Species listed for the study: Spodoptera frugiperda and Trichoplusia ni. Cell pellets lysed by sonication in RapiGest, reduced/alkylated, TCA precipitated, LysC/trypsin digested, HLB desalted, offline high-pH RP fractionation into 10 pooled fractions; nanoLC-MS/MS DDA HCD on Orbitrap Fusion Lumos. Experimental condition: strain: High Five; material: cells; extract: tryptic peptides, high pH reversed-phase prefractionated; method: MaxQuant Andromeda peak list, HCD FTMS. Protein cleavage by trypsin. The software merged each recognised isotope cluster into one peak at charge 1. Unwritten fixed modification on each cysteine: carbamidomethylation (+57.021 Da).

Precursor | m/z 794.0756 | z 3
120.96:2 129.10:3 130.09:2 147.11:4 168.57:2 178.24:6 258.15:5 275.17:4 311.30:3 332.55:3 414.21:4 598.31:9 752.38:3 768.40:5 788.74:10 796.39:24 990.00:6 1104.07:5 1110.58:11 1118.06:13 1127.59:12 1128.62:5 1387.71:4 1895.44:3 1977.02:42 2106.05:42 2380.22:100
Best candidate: GAREPSPTPTSATPLRLEDEQK, 90%
Molecular formula: C100H166N30O37; Mass error: +0.8 ppm; Intensity explained: 85%; Bonds covered: 7 of 21; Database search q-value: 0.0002; Protein: Ankyrin repeat domain-containing protein 17 isoform X1 (LOC113496677, A0A7E5VUF2); Protein's organism: Trichoplusia ni; Precursor neutral mass: 2379.205 Da; Order taken from the database: G1-E4, P5-S6, P7-T8, P9-T13, P14-D19
Matched peaks:
* 2380.22 = prec
* 2106.05 = b20
* 1977.02 = b19
* 796.39 = b8
* 1118.06 = y20-NH3^2
* 1127.59 = y9
* 1110.58 = y9-NH3
* 598.31 = b6
* 768.40 = a8
* 258.15 = y2-NH3
* 147.11 = y1
* 275.17 = y2
* 414.21 = b4
* 129.10 = y1-H2O
* 130.09 = y1-NH3